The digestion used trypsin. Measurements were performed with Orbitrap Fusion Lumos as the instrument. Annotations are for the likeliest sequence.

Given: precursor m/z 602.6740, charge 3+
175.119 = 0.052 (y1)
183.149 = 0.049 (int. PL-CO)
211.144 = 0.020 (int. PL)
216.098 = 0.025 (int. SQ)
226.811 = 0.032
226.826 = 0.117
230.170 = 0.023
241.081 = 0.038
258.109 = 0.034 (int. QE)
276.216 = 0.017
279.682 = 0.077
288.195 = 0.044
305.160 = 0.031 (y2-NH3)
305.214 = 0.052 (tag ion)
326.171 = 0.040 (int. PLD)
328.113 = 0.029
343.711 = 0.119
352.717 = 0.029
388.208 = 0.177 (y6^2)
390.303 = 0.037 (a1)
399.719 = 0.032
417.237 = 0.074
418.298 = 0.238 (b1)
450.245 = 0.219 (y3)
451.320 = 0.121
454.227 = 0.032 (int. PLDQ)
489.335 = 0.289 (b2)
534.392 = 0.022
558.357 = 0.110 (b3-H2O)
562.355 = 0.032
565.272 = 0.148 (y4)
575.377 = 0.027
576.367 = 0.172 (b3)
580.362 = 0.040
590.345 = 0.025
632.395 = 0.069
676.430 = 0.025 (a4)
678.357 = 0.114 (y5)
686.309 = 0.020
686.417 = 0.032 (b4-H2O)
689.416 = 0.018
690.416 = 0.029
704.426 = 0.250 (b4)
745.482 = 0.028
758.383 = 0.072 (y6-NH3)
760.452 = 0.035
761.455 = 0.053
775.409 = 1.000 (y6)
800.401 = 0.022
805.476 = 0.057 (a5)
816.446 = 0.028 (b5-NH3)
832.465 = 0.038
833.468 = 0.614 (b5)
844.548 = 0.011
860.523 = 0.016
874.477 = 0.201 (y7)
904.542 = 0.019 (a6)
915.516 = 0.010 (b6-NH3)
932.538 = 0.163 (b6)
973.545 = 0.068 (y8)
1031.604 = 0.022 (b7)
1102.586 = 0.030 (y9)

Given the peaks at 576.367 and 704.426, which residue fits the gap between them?
The difference is 128.059, which corresponds to glutamine (Q), residue mass 128.059.

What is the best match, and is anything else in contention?
1. [+304.2071]-IASQEVVPLDQFR, 0.99